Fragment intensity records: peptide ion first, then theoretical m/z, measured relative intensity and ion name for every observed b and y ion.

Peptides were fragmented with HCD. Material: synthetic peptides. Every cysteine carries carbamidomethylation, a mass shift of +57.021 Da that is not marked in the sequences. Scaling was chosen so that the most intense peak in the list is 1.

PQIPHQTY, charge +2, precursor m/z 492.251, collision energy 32
182.081 <0.350> "y1"
226.119 <1.000> "b2"
283.129 <0.200> "y2"
287.161 <0.100> "b5++"
339.203 <0.300> "b3"
351.190 <0.330> "b6++"
379.695 <0.040> "y6++"
401.714 <0.130> "b7++"
411.187 <0.090> "y3"
436.255 <0.050> "b4"
548.246 <0.220> "y4"
573.314 <0.280> "b5"
645.299 <0.470> "y5"
701.373 <0.040> "b6"
758.383 <0.160> "y6"
886.442 <0.040> "y7"

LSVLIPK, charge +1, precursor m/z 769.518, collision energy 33
147.113 <0.050> "y1"
201.123 <0.060> "b2"
244.166 <0.820> "y2"
300.192 <0.690> "b3"
357.250 <0.150> "y3"
413.276 <1.000> "b4"
470.334 <0.040> "y4"
526.360 <0.130> "b5"

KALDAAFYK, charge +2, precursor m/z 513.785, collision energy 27
147.113 <1.000> "y1"
200.139 <0.385> "b2"
310.176 <0.846> "y2"
313.223 <0.192> "b3"
428.250 <0.269> "b4"
440.732 <0.154> "b8++"
457.245 <0.308> "y3"
528.282 <0.154> "y4"
570.325 <0.192> "b6"
599.319 <0.423> "y5"
714.346 <0.462> "y6"
717.393 <0.385> "b7"
827.430 <0.692> "y7"
880.456 <0.115> "b8"
898.467 <0.654> "y8"

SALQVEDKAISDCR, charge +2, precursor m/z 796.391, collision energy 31
159.076 <0.118> "b2"
175.119 <0.059> "y1"
272.160 <0.235> "b3"
335.150 <1.000> "y2"
400.219 <0.294> "b4"
450.177 <0.039> "y3"
499.287 <0.137> "b5"
537.209 <0.255> "y4"
596.785 <0.098> "y10++"
628.330 <0.039> "b6"
650.293 <0.196> "y5"
660.814 <0.118> "y11++"
717.356 <0.216> "y12++"
721.330 <0.353> "y6"
743.357 <0.039> "b7"
752.875 <0.059> "y13++"
849.425 <0.333> "y7"
942.489 <0.098> "b9"
964.452 <0.274> "y8"
1055.573 <0.059> "b10"
1093.494 <0.588> "y9"
1192.563 <0.412> "y10"
1257.632 <0.098> "b12"
1320.621 <0.118> "y11"

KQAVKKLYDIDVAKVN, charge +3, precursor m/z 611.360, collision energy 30
133.061 <1.000> "y1"
232.129 <0.462> "y2"
257.161 <0.077> "b2"
328.198 <0.128> "b3"
342.232 <0.103> "b6++"
360.224 <0.231> "y3"
398.774 <0.154> "b7++"
427.266 <0.154> "b4"
431.261 <0.256> "y4"
480.305 <0.282> "b8++"
530.330 <0.256> "y5"
537.819 <0.410> "b9++"
645.357 <0.513> "y6"
651.874 <0.462> "b11++"
701.409 <0.410> "b12++"
703.406 <0.103> "y12++"
736.927 <0.949> "b13++"
758.441 <0.231> "y7"
788.459 <0.333> "y14++"
800.975 <0.359> "b14++"
850.509 <0.128> "b15++"
852.488 <0.333> "y15++"
873.468 <0.205> "y8"
1036.531 <0.154> "y9"

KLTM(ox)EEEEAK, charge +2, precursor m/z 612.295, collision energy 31
147.113 <0.500> "y1"
218.150 <1.000> "y2"
242.186 <0.333> "b2"
347.193 <0.167> "y3"
476.235 <0.167> "y4"
491.705 <0.083> "y8++"
605.278 <0.167> "y5"
734.320 <0.250> "y6"
748.355 <0.167> "b6"
877.397 <0.250> "b7"
881.356 <0.250> "y7"
982.403 <1.000> "y8"
1006.440 <0.583> "b8"
1077.477 <0.333> "b9"
1095.487 <0.667> "y9"

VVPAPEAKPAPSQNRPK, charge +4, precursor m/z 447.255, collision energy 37
147.113 <0.030> "y1"
199.144 <0.140> "b2"
244.166 <0.050> "y2"
413.730 <0.360> "y7++"
449.249 <0.040> "y8++"
473.928 <0.120> "y13+++"
497.775 <0.200> "y9++"
514.310 <0.090> "y4"
561.823 <0.070> "y10++"
597.341 <0.060> "y11++"
642.368 <0.100> "y5"
661.862 <0.050> "y12++"
710.389 <0.100> "y13++"
729.400 <0.230> "y6"
826.453 <0.400> "y7"
897.490 <0.090> "y8"
994.543 <1.000> "y9"
1122.638 <0.030> "y10"
1193.675 <0.030> "y11"

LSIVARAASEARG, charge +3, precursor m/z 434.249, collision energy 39
201.123 <0.490> "b2"
232.140 <0.040> "y2"
303.178 <0.670> "y3"
409.217 <0.060> "y8++"
432.220 <0.030> "y4"
444.736 <0.280> "y9++"
494.270 <0.660> "y10++"
519.252 <0.120> "y5"
550.812 <0.500> "y11++"
590.289 <0.210> "y6"
594.328 <1.000> "y12++"
661.326 <0.380> "y7"

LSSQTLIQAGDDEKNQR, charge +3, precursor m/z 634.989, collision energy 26
201.123 <0.310> "b2"
303.178 <0.010> "y2"
337.683 <0.030> "y5++"
395.196 <0.030> "y6++"
416.214 <0.040> "b4"
417.220 <0.040> "y3"
481.220 <0.080> "y8++"
516.739 <0.130> "y9++"
517.262 <0.090> "b5"
545.315 <0.030> "y4"
580.768 <0.240> "y10++"
630.346 <0.050> "b6"
637.310 <0.610> "y11++"
674.358 <0.040> "y5"
693.852 <0.480> "y12++"
744.376 <0.860> "y13++"
789.385 <0.040> "y6"
808.405 <0.200> "y14++"
851.921 <1.000> "y15++"
895.437 <0.730> "y16++"
904.412 <0.020> "y7"
961.433 <0.100> "y8"
1032.470 <0.120> "y9"
1160.529 <0.090> "y10"
1273.613 <0.030> "y11"

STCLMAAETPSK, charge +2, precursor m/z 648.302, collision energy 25
147.113 <0.030> "y1"
189.087 <0.130> "b2"
234.145 <0.030> "y2"
331.198 <0.370> "y3"
349.118 <0.290> "b3"
432.245 <0.230> "y4"
462.202 <0.260> "b4"
554.262 <0.390> "y10++"
561.288 <0.180> "y5"
593.242 <0.100> "b5"
604.786 <0.030> "y11++"
632.325 <0.450> "y6"
664.279 <0.060> "b6"
703.362 <0.820> "y7"
735.316 <0.030> "b7"
834.403 <1.000> "y8"
864.359 <0.030> "b8"
947.487 <0.430> "y9"
965.407 <0.030> "b9"
1107.517 <0.280> "y10"